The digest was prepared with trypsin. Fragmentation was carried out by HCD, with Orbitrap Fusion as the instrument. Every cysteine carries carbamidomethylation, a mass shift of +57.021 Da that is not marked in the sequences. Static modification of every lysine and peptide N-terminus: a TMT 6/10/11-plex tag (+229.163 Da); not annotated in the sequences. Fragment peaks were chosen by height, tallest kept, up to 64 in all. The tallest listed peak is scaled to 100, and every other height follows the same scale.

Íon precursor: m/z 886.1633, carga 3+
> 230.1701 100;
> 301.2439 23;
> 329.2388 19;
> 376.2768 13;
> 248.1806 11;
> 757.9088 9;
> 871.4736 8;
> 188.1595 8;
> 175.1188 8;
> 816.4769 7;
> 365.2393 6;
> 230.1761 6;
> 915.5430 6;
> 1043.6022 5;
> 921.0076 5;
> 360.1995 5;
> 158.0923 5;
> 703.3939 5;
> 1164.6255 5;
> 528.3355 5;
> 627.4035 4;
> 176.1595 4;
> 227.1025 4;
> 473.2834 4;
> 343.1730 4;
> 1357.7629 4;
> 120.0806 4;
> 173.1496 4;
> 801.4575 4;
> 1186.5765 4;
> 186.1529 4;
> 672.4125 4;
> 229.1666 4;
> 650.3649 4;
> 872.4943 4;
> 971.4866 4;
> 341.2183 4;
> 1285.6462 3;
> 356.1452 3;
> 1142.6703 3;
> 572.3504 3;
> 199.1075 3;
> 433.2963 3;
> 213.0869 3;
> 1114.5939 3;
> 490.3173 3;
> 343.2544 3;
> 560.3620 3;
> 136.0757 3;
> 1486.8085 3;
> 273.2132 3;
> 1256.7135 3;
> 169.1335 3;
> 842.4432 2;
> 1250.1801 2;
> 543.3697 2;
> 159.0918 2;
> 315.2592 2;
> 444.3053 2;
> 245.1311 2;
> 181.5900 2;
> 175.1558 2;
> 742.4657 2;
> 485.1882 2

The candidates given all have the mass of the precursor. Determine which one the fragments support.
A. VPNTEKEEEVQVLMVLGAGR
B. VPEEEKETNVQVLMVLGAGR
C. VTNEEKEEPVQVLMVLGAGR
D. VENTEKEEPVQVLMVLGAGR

It is B, VPEEEKETNVQVLMVLGAGR. b and y ions that find a matching peak: 15 for A, 18 for B, 14 for C and 14 for D.

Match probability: 99%
Peak identities:
230.1701,whole tag
301.2439,a1
329.2388,b1
757.9088,b9 2+
871.4736,b11 2+
175.1188,y1
816.4769,y8
915.5430,y9
1043.6022,y10
921.0076,b12 2+
360.1995,y4
158.0923,y1-NH3
703.3939,y7
1164.6255,y19 2+
473.2834,y5
343.1730,y4-NH3
1357.7629,y13
650.3649,b7 2+
971.4866,int(PEEEKE)
341.2183,int(QVL)
356.1452,int(PEE)
1142.6703,y11
572.3504,y6
1486.8085,y14
1256.7135,y12
842.4432,int(PEEEK)
485.1882,int(PEEE)
Apparently also in the isolation window: LTVEEATASVSEGGGLQGITM(+15.99)K, charge 3, m/z 884.81; its peaks: y1 376.2768, b2 444.3053, b3 543.3697, b4 672.4125, b5 801.4575, b6 872.4943